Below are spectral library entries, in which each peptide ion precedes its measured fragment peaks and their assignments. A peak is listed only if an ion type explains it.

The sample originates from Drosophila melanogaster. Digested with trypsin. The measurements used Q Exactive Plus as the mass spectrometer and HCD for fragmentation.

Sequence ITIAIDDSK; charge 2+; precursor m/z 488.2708
{86.10, 1000} imm L/I
{187.14, 260} a_2
{215.14, 208} b_2
{761.40, 196} y_7
{129.10, 193} y_1-H2O
{648.32, 192} y_6
{862.45, 111} y_8
{84.08, 105} imm K-NH3
{577.28, 85} y_5
{147.11, 83} y_1
{234.15, 73} y_2
{197.13, 58} b_2-H2O
{185.13, 56} internal IA
{201.12, 56} internal ID-CO
{464.20, 50} y_4
{74.06, 47} imm T
{130.09, 47} y_1-NH3
{310.21, 41} b_3-H2O
{349.17, 33} y_3
{88.04, 26} imm D
{157.13, 22} internal IA-CO
{229.12, 21} internal ID
Estimated probability: 0.99

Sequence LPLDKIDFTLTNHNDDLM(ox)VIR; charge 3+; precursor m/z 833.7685
{796.07, 1000} y_20 3+
{812.44, 801} p-CH4SO 3+
{827.77, 418} p-H2O 3+
{211.14, 279} b_2
{966.98, 270} y_16 2+
{1145.08, 255} y_19 2+
{183.15, 245} a_2
{439.26, 243} b_4
{1088.54, 234} y_18 2+
{910.43, 233} y_15 2+
{991.49, 230} y_8
{1031.03, 181} y_17 2+
{567.35, 169} b_5
{852.92, 168} y_14 2+
{564.78, 166} y_9 2+
{326.17, 165} internal PLD
{175.12, 162} y_1
{647.39, 144} y_5
{763.72, 123} y_19 3+
{1113.08, 117} y_19-CH4SO 2+
{672.32, 116} y_11 2+
{934.98, 114} y_16-CH4SO 2+
{1128.55, 110} y_9
{454.27, 99} internal PLDK
{877.44, 98} y_7
{1056.54, 98} y_18-CH4SO 2+
{324.23, 96} b_3
{926.96, 81} b_16 2+
{680.43, 81} b_6
{1371.75, 75} b_12
{621.80, 75} y_10 2+
{999.02, 74} y_17-CH4SO 2+
{958.47, 70} y_16-NH3 2+
{1064.55, 69} y_9-CH4SO
{1136.57, 68} y_19-NH3 2+
{795.46, 68} b_7
{1242.59, 65} y_10
{583.39, 64} y_5-CH4SO
{532.78, 62} y_9-CH4SO 2+
{762.42, 60} y_6
Estimated probability: 0.99

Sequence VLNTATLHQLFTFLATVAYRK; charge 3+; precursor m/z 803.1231
{808.47, 1000} y_7
{737.43, 745} y_6
{1098.10, 677} y_19 2+
{185.16, 624} a_2
{537.31, 442} y_4
{921.55, 404} y_8
{636.38, 317} y_5
{213.16, 315} b_2
{847.97, 306} y_14 2+
{955.04, 278} y_16 2+
{990.56, 250} y_17 2+
{661.37, 236} b_12-H2O 2+
{1169.67, 236} y_10
{1041.08, 214} y_18 2+
{1068.62, 214} y_9
{1089.59, 205} y_19-NH3 2+
{1316.74, 195} y_11
{1091.62, 169} b_10
{1321.73, 143} b_12-H2O
{1089.10, 135} y_19-H2O 2+
{1429.82, 132} y_12
{1238.69, 130} b_11
{327.20, 130} b_3
{734.90, 120} b_13-H2O 2+
{466.28, 119} y_3
{670.37, 119} b_12 2+
{904.52, 114} y_15 2+
{1557.88, 112} y_13
{770.43, 112} y_13-H2O 2+
{797.45, 111} p-NH3 3+
{369.22, 109} y_6 2+
{1154.64, 106} y_20 2+
{1339.74, 102} b_12
{978.54, 101} b_9
{1468.80, 94} b_13-H2O
{216.10, 94} internal NT
{404.74, 93} y_7 2+
{1486.81, 88} b_13
{732.40, 83} y_19 3+
{461.28, 79} y_8 2+
{791.45, 73} y_7-NH3
{228.13, 73} internal LN
{779.44, 71} y_13 2+
{534.81, 63} y_9 2+
{790.46, 61} y_7-H2O
{770.10, 61} y_20 3+
{428.25, 60} b_4
{249.12, 60} internal FT
{797.12, 59} p-H2O 3+
{221.13, 58} internal FT-CO
{546.32, 51} b_10 2+
{585.34, 51} y_10 2+
Estimated probability: 0.99

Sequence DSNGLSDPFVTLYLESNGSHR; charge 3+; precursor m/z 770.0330
{1062.50, 1000} y_9
{810.41, 978} y_14 2+
{1276.63, 941} y_11
{899.43, 664} y_8
{786.35, 664} y_7
{374.13, 646} b_4
{911.44, 526} y_16 2+
{1175.58, 504} y_10
{657.31, 365} y_6
{245.13, 276} internal PF
{175.07, 234} a_2
{344.20, 220} internal PFV
{1375.70, 214} y_12
{175.12, 212} y_1
{203.07, 209} b_2
{459.22, 199} internal DPFV
{447.19, 197} internal SDPF
{996.50, 174} y_18 2+
{867.93, 169} y_15 2+
{356.12, 152} b_4-H2O
{217.13, 146} internal PF-CO
{172.07, 132} internal NG
{721.39, 131} internal PFVTLY
{801.91, 123} y_14-NH3 2+
{456.23, 122} y_4
{801.41, 114} y_14-H2O 2+
{360.15, 112} internal DPF
{285.16, 109} internal NGL
{202.08, 105} internal SN
{570.27, 102} y_5
{470.19, 102} b_5-NH3
{445.24, 102} internal PFVT
{558.33, 101} internal PFVTL
{638.82, 96} y_11 2+
Estimated probability: 0.99

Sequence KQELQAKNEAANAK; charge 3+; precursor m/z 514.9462
{129.10, 1000} y_1-H2O
{509.27, 519} p-NH3 3+
{643.84, 260} y_12 2+
{717.35, 252} y_7
{707.87, 244} y_13 2+
{147.11, 182} y_1
{579.32, 149} y_11 2+
{603.31, 113} y_6
{200.14, 108} y_2-H2O
{332.19, 105} y_3
{698.86, 104} b_13 2+
{474.27, 100} y_5
{403.23, 75} y_4
{130.09, 74} y_1-NH3
{240.13, 72} b_2-NH3
{826.48, 62} b_7
{458.75, 62} y_9 2+
{634.84, 59} y_12-H2O 2+
{371.19, 58} internal QEL
{218.15, 55} y_2
{200.10, 55} internal QA
Estimated probability: 0.99

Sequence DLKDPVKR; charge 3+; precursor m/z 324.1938
{72.08, 1000} imm V
{250.17, 580} y_4 2+
{86.10, 327} imm L/I
{84.08, 262} imm K-NH3
{70.07, 240} imm P
{201.12, 163} a_2
{472.24, 141} b_4
{303.21, 131} y_2
{371.73, 98} y_6 2+
{402.28, 94} y_3
{175.12, 87} y_1
{88.04, 62} a_1
{169.13, 61} internal PV-CO
{499.33, 53} y_4
{357.21, 39} b_3
{285.85, 39} y_7 3+
{363.22, 34} y_6-NH3 2+
{197.13, 33} internal PV
{244.13, 30} internal KD
{454.23, 30} b_4-H2O
{229.12, 24} b_2
{307.68, 23} y_5 2+
Estimated probability: 0.99